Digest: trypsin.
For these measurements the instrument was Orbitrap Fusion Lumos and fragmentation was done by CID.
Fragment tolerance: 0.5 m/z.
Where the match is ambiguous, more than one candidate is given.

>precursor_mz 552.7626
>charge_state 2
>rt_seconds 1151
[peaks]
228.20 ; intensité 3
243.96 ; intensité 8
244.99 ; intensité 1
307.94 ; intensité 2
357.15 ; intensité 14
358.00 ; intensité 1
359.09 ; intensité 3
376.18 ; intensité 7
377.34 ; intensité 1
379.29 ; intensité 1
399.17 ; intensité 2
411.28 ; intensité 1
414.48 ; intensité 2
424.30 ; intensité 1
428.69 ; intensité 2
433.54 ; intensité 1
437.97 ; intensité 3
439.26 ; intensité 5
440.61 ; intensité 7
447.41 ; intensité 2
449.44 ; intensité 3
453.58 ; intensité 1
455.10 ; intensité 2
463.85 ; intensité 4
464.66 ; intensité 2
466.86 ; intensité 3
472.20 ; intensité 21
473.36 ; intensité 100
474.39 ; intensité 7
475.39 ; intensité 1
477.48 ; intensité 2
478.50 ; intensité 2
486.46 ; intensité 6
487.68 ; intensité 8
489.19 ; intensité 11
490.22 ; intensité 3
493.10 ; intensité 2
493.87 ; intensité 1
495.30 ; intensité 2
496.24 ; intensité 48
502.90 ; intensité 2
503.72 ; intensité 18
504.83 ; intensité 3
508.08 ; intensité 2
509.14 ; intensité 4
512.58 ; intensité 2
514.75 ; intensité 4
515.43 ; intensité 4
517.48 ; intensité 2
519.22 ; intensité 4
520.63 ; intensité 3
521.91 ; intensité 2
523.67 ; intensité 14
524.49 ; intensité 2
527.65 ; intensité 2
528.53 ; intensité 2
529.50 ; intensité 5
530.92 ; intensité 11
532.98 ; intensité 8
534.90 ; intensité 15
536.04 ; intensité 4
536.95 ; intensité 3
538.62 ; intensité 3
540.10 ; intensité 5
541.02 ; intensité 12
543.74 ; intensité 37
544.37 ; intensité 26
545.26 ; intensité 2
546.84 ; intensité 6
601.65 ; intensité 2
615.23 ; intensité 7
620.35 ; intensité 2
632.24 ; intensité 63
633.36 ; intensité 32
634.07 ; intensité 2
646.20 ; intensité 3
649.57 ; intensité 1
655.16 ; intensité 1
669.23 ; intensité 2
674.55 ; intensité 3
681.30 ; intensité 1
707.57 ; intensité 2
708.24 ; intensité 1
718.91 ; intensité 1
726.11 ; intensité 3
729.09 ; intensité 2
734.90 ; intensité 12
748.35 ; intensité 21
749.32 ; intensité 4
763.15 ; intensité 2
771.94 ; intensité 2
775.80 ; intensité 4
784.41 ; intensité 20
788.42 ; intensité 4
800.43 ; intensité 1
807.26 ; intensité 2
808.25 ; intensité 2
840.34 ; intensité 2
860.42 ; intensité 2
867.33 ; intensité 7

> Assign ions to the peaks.
228.20 is b2 | 357.15 is b3 | 358.00 is b3 M+1 | 455.10 is b4-NH3 | 472.20 is b4 | 473.36 is y2 | 474.39 is y2 M+1 | 496.24 is y6++ | 543.74 is precursor-H2O++ | 615.23 is b5-NH3 | 632.24 is b5 | 748.35 is y4 | 749.32 is y4 M+1 | 860.42 is y5-NH3

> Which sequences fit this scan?
[+42.0106]-ANEDC[+57.0215]PK[+229.1629]
P(correct): 99%

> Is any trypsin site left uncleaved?
Zero missed sites.

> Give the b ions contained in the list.
b2, b3, b4 and b5.

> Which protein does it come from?
Actin-binding protein IPP (IPP, Q9Y573), residues 2 to 8.

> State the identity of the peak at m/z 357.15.
The ion at m/z 357.15 is b3, corresponding to the first 3 residues (ANE), charge 1+.